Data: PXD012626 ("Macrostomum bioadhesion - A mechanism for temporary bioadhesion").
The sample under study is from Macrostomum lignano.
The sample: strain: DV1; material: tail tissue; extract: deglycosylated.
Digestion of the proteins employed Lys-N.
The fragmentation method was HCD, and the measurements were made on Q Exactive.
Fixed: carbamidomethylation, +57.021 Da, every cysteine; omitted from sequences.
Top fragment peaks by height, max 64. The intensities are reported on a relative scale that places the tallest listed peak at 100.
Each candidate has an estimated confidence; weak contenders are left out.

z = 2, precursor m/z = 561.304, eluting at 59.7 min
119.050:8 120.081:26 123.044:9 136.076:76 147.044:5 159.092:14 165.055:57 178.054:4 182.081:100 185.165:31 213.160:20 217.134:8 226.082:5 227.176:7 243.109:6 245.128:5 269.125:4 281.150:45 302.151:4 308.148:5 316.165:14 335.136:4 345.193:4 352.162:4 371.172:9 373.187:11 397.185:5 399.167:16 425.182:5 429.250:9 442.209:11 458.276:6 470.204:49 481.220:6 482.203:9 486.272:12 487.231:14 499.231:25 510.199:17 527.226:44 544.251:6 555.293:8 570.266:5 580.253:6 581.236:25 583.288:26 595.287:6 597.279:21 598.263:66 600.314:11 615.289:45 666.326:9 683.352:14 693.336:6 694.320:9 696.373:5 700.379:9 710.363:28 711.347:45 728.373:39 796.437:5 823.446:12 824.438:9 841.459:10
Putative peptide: QNGPFAILVY [0.99]
Explained intensity: 62%
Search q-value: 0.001
Order not shown by the fragments: Q1-N2, G3-P4
Fragment assignments: y1 +Y 182.081, y2 +V 281.150, b2 +QN 243.109, b4 +GP 397.185, b5 +F 544.251, b6 +A 615.289, b7 +I 728.373, b8 +L 841.459, b2-17 226.082, b5-17 527.226, b6-18 597.279, b6-17 598.263, b7-18 710.363, b7-17 711.347, b8-18 823.446, b8-17 824.438, a7 700.379, int. LV-28 185.165, int. LV 213.160, int. PF-28 217.134, int. IL 227.176, int. PF 245.128, int. NGP 269.125, int. GPF 302.151, int. PFA 316.165, int. GPFA 373.187, int. PFAI 429.250, immonium F 120.081, immonium Y 136.076